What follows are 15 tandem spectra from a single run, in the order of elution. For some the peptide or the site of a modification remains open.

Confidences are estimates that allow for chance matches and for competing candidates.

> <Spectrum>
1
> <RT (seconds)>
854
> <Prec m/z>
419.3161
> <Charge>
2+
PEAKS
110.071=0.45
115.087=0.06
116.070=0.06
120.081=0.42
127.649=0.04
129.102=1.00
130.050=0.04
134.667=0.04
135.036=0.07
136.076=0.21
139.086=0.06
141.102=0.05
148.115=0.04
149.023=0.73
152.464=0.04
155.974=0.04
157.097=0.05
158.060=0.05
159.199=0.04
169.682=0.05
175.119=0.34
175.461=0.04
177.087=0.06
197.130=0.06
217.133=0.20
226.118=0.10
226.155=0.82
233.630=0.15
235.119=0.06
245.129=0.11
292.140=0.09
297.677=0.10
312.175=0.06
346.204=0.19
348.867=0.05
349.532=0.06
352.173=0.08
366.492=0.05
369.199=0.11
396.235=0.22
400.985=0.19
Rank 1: unknown
Neutral mass: 836.618 Da

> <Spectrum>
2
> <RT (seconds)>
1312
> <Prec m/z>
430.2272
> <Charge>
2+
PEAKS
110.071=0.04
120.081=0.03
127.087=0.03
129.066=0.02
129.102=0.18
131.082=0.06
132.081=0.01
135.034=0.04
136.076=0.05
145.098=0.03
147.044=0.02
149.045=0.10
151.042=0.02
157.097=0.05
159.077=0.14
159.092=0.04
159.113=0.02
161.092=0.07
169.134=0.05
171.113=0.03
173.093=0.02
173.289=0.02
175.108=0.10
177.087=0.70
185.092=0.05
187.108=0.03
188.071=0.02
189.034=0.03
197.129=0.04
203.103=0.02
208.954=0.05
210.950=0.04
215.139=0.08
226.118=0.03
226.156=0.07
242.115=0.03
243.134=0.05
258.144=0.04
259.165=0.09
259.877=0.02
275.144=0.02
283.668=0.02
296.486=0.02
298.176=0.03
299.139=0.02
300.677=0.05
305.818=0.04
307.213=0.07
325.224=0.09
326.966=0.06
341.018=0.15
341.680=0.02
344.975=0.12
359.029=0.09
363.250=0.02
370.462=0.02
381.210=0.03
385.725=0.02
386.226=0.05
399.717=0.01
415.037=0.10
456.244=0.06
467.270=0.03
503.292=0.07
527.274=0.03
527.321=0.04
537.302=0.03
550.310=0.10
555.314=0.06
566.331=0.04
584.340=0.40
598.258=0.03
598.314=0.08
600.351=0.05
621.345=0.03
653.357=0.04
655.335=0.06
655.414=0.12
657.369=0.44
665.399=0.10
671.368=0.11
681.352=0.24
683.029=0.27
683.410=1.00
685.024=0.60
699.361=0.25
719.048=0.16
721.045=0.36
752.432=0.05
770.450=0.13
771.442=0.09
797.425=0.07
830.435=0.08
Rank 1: not identified
Neutral mass: 858.440 Da

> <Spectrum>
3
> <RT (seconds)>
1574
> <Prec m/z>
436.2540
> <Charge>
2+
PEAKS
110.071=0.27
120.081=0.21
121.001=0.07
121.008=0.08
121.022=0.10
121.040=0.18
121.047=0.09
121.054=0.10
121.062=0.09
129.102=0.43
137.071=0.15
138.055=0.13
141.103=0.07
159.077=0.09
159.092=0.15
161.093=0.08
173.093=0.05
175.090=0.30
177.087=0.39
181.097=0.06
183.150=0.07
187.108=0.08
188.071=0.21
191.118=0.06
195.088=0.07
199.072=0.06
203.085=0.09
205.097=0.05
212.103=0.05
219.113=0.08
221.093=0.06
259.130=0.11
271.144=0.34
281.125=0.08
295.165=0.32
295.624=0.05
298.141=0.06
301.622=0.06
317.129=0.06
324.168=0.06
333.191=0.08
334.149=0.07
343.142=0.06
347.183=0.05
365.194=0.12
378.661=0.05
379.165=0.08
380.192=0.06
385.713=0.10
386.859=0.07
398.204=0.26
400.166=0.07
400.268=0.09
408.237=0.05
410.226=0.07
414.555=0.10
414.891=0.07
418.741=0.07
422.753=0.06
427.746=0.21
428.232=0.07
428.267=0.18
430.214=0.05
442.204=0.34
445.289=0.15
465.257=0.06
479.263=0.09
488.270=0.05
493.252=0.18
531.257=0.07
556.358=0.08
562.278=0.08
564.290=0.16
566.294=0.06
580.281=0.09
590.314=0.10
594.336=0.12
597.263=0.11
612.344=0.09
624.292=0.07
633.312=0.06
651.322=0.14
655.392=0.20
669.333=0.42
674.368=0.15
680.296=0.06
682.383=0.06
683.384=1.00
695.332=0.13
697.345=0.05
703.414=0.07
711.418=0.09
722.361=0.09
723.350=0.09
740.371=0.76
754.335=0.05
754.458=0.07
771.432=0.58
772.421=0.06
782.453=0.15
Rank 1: not identified
Neutral mass: 870.493 Da
Seems to contain ions of: MANLHGASA, 2+, precursor 436.21. Ions: y2 177.087, b2 203.085, b3 317.129, b4 430.214, y5 442.204, b6 624.292, y7 669.333, b7 695.332, y8 740.371

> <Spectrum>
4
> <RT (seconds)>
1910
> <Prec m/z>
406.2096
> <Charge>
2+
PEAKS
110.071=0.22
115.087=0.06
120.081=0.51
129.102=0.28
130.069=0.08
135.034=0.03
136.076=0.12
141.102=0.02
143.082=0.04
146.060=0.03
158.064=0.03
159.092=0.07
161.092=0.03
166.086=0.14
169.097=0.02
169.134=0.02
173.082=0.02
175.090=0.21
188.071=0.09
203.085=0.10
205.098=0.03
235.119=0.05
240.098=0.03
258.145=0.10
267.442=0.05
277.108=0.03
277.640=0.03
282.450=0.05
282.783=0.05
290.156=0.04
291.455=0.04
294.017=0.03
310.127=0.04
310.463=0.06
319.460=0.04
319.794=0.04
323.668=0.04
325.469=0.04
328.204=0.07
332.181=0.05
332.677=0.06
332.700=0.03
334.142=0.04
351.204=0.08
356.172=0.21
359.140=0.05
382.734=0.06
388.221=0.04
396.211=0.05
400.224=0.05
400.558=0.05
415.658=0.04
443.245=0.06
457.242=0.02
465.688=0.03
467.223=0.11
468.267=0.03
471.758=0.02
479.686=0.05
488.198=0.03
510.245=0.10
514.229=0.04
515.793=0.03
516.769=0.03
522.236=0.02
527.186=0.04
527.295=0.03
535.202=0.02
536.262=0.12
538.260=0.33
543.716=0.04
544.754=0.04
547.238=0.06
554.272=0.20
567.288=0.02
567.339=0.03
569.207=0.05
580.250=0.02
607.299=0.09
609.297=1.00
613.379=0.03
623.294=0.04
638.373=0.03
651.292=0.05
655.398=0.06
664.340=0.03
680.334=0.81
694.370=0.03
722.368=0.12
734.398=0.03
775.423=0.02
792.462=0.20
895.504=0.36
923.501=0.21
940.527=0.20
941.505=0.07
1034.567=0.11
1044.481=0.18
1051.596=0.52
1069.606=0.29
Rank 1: PAWGAAPAA
Match confidence: 90%
Competing matches: none close
Mods: none | Calculated mass: 810.4024 Da | Bond coverage: 6 of 8 | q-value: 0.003 | Neutral mass: 810.405 Da
Annotation:
- a2, 141.102
- y2-H2O, 143.082
- imm. W, 159.092
- y2, 161.092
- b2, 169.097
- y3, 258.145
- y5, 400.224
- y6, 457.242
- b6-H2O, 536.262
- b6, 554.272
- a8, 694.370
- b8, 722.368

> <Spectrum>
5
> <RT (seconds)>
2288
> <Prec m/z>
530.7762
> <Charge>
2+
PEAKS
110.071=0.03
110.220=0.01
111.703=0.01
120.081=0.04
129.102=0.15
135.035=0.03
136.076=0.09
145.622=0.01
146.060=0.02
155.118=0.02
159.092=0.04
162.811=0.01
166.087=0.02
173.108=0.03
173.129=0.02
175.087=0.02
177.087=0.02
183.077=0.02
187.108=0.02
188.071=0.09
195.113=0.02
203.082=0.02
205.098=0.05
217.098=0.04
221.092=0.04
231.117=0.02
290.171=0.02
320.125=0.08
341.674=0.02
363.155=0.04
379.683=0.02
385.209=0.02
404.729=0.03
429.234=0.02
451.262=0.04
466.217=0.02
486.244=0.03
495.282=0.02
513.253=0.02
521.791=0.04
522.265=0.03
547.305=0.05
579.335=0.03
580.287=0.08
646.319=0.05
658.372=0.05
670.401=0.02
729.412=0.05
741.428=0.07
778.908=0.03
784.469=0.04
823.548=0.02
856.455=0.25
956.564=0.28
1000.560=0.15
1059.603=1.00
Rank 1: KIKDNAADW
Match confidence: 80%
Competing matches: none close
Neutral mass: 1059.538 Da
Annotation:
- imm. W, 159.092
- y1, 205.098
- y2, 320.125
- parent-NH3++, 522.265
- b7, 741.428
- b8, 856.455

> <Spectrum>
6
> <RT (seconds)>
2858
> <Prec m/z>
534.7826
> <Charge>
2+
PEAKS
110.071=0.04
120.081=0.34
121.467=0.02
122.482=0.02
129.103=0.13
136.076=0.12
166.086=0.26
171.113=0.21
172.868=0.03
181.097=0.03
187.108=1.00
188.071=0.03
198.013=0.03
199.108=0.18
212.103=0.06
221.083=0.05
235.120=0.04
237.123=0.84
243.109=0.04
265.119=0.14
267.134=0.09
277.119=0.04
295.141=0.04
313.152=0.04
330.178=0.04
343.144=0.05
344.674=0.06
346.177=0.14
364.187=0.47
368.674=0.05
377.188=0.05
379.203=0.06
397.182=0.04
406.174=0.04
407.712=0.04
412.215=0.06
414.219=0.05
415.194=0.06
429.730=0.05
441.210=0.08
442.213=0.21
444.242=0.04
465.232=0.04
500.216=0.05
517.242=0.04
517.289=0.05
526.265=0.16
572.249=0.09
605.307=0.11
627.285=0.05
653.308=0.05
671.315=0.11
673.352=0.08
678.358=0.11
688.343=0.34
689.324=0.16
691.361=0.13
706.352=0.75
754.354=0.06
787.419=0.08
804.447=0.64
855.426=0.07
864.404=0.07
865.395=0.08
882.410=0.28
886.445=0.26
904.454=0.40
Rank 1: no peptide assigned
Neutral mass: 1067.551 Da
Seems to contain ions of: KYNQATPTF, 2+, precursor 535.27. Ions: y1 166.086, y2 267.134, y3 364.187, y4 465.232, b5 605.307, b6 706.352, b8 904.454

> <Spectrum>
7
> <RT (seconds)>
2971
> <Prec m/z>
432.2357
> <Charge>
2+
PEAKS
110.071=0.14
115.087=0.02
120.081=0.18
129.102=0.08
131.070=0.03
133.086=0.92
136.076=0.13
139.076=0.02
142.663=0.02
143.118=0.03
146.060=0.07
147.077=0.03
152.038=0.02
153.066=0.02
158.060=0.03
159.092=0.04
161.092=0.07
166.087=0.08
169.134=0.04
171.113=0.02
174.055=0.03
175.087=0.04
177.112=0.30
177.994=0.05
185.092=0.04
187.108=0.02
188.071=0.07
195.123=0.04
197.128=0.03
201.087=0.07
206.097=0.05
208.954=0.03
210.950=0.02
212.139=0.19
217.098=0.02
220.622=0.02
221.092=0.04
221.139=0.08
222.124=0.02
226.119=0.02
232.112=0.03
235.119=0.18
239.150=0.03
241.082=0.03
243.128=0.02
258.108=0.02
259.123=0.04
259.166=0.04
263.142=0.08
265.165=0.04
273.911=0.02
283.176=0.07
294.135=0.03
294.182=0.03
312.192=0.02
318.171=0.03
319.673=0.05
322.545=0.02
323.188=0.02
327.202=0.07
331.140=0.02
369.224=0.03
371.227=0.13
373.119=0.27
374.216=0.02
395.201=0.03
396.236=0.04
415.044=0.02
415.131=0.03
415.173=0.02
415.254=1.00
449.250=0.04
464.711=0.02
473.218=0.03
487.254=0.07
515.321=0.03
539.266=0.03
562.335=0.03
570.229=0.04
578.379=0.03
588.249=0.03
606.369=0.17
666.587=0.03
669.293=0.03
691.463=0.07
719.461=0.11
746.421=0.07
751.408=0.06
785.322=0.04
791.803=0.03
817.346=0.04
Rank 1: no reliable match
Neutral mass: 862.457 Da

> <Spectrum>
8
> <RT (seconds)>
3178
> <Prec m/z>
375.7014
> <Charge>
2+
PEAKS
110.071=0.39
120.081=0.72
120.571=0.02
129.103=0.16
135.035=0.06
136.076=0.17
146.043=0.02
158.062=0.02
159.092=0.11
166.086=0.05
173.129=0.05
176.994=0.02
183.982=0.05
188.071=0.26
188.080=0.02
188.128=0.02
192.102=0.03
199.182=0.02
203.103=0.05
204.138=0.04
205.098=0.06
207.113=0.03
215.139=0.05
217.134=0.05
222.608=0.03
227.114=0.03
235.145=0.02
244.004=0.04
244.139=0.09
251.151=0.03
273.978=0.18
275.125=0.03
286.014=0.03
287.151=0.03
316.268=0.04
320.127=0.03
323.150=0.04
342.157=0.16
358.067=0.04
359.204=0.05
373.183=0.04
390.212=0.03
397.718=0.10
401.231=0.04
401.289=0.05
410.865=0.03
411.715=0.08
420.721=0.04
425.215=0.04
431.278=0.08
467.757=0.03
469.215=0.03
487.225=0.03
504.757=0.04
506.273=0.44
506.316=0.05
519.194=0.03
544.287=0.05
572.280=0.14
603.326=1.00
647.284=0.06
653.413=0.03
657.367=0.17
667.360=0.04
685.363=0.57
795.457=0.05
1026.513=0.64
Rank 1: no peptide assigned
Neutral mass: 749.388 Da

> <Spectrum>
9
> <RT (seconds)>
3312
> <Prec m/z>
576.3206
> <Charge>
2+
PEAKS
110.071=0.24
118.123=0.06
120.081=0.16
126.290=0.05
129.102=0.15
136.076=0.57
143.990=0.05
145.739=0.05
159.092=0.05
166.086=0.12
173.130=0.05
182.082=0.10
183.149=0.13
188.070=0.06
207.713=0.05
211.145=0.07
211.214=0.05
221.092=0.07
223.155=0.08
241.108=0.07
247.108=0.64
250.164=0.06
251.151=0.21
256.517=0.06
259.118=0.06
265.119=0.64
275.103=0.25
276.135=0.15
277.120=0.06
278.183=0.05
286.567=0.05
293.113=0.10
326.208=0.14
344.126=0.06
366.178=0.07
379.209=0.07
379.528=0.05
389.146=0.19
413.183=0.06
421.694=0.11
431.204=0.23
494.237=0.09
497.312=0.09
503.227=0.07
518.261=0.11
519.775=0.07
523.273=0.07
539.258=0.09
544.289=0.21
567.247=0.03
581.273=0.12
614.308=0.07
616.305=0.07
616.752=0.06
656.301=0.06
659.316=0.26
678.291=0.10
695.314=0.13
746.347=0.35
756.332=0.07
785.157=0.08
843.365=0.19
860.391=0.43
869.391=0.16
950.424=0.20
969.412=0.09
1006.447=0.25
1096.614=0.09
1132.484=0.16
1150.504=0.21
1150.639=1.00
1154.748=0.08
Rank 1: unidentified
Neutral mass: 1150.627 Da
Seems to contain ions of: EYNSDLHQF, 2+, precursor 576.75. Ions: y1 166.086, b2 293.113, y3 431.204, y4 544.289, y5 659.316, y6 746.347, y7 860.391

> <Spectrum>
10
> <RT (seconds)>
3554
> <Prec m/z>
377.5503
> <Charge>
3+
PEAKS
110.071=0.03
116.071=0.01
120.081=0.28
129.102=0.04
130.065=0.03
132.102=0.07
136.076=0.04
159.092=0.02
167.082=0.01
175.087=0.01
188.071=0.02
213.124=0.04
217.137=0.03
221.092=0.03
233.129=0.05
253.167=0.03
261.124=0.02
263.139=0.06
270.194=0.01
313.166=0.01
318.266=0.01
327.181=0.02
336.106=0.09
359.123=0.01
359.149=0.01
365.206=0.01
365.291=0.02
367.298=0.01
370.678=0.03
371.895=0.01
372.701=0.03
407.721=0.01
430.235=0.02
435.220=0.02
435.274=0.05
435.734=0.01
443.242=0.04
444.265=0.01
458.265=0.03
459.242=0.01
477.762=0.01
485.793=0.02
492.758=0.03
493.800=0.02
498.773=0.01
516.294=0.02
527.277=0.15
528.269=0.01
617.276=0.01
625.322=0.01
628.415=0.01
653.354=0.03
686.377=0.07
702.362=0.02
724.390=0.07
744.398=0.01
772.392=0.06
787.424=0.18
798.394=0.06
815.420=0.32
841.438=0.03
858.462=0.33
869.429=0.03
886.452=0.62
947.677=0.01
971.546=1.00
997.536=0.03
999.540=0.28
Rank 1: IRMEREALL
Match confidence: 55%
Competing matches: LRMEREALL 35%
Neutral mass: 1129.629 Da
Annotation for the leading candidate:
- y1, 132.102
- b2-NH3, 253.167
- b2, 270.194
- b7-NH3++, 435.220
- b5, 686.377
- a6, 787.424
- b6-NH3, 798.394
- b6, 815.420
- a7, 858.462
- b7-NH3, 869.429
- b7, 886.452
- a8, 971.546
- b8, 999.540

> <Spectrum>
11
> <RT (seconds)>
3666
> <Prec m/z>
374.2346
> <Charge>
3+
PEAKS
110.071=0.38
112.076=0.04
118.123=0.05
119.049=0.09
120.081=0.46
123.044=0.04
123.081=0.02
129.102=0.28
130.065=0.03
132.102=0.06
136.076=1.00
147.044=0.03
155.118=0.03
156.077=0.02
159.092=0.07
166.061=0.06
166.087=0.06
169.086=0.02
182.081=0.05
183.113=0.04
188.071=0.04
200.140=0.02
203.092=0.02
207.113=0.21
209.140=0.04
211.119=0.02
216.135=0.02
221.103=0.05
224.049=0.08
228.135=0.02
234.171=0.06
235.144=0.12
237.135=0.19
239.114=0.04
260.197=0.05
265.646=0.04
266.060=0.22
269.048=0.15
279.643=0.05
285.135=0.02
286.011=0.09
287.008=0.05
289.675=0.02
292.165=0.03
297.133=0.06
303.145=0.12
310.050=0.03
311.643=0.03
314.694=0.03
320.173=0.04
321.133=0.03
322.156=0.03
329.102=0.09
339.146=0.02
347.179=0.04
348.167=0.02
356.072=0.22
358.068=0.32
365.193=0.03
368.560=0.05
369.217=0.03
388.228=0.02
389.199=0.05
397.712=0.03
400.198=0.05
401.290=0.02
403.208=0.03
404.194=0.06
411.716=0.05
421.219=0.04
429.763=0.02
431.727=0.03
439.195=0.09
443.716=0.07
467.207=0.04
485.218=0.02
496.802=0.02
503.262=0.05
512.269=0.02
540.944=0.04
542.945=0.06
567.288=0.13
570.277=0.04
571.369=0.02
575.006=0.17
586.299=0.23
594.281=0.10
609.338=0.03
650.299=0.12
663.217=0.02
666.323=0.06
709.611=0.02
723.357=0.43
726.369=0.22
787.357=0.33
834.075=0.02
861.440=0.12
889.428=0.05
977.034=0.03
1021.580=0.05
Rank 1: KAKALWYKL
Match confidence: 45%
Competing matches: none close
Neutral mass: 1119.682 Da
Annotation:
- y1, 132.102
- imm. Y, 136.076
- imm. W, 159.092
- b2-NH3, 183.113
- b2, 200.140
- y2, 260.197
- parent-NH3+++, 368.560
- y8++, 496.802
- y4, 609.338

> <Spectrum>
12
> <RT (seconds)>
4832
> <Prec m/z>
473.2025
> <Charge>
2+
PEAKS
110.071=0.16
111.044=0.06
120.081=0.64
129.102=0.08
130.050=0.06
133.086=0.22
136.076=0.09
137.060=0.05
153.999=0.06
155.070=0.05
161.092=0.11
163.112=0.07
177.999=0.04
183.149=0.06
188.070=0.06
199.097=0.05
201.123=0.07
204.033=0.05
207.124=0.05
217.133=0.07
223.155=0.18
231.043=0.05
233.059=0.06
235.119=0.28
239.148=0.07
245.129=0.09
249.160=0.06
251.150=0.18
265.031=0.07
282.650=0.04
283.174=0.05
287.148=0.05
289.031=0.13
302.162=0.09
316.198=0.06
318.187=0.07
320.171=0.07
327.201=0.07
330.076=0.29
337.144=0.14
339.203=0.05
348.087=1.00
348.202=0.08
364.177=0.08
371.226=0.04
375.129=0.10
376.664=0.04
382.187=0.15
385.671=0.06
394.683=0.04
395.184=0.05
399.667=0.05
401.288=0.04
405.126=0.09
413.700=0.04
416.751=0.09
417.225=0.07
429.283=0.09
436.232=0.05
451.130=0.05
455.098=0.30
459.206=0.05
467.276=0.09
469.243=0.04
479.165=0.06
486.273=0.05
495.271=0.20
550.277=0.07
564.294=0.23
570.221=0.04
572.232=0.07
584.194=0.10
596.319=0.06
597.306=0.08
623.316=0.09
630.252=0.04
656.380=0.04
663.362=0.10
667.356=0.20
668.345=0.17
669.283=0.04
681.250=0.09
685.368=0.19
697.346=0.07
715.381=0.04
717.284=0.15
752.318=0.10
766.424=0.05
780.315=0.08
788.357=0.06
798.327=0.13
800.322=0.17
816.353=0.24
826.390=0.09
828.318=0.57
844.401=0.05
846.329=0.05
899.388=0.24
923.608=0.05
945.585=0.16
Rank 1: no reliable match
Neutral mass: 944.390 Da

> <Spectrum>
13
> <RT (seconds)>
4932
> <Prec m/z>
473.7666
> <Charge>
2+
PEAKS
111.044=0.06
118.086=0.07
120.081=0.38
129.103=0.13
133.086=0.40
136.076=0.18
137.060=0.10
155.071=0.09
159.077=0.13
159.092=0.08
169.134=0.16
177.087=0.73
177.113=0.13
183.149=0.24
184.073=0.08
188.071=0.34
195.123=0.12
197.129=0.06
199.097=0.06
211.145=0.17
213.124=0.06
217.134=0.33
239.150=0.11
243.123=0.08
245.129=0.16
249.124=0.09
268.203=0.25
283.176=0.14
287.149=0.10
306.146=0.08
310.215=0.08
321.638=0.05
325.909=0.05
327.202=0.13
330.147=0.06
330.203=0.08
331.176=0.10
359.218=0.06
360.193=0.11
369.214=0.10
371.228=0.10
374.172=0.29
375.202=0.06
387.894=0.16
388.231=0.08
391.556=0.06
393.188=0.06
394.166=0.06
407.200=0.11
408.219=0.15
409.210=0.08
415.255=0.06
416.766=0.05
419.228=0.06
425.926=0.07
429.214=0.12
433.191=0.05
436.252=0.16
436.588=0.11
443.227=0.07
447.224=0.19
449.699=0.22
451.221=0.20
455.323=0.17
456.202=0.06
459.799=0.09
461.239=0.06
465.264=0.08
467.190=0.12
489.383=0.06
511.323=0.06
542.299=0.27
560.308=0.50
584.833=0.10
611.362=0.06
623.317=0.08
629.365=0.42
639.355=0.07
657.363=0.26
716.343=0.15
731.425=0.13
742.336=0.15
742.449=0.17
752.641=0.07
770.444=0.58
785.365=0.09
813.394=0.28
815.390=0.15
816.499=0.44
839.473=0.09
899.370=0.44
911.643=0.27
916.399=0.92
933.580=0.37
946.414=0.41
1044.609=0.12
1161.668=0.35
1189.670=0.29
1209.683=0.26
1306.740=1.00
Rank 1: IPVYSPLSA
Match confidence: 80%
Competing matches: none close
Neutral mass: 945.519 Da
Annotation:
- imm. Y, 136.076
- y2-H2O, 159.077
- y2, 177.087
- a2, 183.149
- b2, 211.145
- b3, 310.215
- y4-H2O, 369.214
- b5-H2O, 542.299
- b5, 560.308
- a6, 629.365
- b6-H2O, 639.355
- b6, 657.363
- a7, 742.449
- b7, 770.444
- b8-H2O, 839.473

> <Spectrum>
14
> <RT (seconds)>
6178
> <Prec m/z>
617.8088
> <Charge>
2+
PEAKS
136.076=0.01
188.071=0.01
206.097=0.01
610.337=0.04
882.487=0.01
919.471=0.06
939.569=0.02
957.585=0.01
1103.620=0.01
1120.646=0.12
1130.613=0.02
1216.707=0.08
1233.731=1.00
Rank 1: no peptide assigned
Neutral mass: 1233.603 Da

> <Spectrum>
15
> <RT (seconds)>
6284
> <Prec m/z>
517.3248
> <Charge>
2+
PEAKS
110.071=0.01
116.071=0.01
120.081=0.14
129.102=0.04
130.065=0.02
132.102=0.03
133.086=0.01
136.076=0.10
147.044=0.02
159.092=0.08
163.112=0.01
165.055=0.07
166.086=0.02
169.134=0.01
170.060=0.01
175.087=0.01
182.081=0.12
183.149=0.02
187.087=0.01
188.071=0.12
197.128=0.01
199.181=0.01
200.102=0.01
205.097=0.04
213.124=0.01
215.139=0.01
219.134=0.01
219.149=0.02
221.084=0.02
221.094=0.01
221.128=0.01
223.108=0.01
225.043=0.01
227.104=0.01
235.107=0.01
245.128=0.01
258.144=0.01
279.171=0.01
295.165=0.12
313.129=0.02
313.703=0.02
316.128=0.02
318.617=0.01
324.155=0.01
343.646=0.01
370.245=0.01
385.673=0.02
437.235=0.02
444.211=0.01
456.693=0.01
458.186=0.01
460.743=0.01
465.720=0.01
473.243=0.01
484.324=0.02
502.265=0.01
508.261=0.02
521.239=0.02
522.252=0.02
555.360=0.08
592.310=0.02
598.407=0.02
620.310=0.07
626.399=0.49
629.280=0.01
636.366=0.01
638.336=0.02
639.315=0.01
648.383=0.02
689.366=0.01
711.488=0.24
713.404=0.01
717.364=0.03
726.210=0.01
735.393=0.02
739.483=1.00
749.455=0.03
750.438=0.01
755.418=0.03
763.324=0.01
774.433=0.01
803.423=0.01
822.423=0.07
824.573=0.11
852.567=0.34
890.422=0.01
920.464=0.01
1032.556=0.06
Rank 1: RTLIAAILY
Match confidence: 90%
Competing matches: none close
Mods: none | Calculated mass: 1032.6332 Da | Bond coverage: 5 of 8 | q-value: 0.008 | Neutral mass: 1032.635 Da
Annotation:
- imm. Y, 136.076
- y1, 182.081
- internal TL-H2O, 197.128
- internal TL, 215.139
- y2, 295.165
- b6++, 313.703
- b7++, 370.245
- b4, 484.324
- b5, 555.360
- a6, 598.407
- b6, 626.399
- a7, 711.488
- b7, 739.483
- a8, 824.573
- b8, 852.567

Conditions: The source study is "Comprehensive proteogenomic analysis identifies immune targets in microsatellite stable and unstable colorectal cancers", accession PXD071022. The sample was prepared from Homo sapiens. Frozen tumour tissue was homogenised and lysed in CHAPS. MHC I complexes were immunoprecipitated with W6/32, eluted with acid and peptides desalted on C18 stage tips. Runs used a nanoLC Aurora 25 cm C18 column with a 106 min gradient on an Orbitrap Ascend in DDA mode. Sample details: material: primary tumor tissue (colon); clinical group: colorectal adenocarcinoma; extract: HLA class I peptides (W6/32 immunoprecipitation). Was there a digestion step? No, the peptides were measured without protease treatment. For these measurements the instrument was Orbitrap Ascend.